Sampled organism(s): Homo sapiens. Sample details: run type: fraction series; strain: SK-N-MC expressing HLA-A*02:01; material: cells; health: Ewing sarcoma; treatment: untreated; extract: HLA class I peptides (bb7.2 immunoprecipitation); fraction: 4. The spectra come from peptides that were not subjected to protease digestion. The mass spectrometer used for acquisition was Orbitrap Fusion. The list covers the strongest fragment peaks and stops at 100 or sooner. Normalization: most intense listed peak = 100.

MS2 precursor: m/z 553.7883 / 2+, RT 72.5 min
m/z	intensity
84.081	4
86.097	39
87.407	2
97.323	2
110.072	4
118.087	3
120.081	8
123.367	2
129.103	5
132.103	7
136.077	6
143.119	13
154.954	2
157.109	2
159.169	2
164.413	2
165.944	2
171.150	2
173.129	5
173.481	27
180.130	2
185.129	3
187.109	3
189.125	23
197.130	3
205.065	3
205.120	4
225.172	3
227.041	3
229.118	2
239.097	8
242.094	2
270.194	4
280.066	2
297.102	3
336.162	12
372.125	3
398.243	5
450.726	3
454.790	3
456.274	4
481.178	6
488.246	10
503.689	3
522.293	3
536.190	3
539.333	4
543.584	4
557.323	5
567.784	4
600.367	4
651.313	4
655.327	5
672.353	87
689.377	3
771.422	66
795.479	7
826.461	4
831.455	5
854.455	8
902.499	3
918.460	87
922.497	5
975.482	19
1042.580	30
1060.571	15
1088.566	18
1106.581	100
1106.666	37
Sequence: RLWTDVM[+15.9949]GI (confident)
Modified residues: oxidation on M7; Formula: C49H79N13O14S; Calculated mass: 1105.5590 Da; Precursor mass error: +2.7 ppm; Intensity explained: 62%; Bonds covered: 7 of 8; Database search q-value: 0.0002; From protein: SAM and SH3 domain-containing protein 1 (SASH1, O94885); Position in protein: 43-51; Stretches of unproven order: R1-L2
Peaks accounted for:
86.10: imm L/I
132.10: y1
189.13: y2
205.07: internal-M[+15.9949]G
270.19: b2
336.16: y3
450.73: b7-H2O^2
456.27: b3
488.25: b8^2
557.32: b4
651.31: y6
655.33: b5-NH3
672.35: b5
771.42: b6
854.46: b7-CH4SO
918.46: b7
975.48: b8
1106.58: parent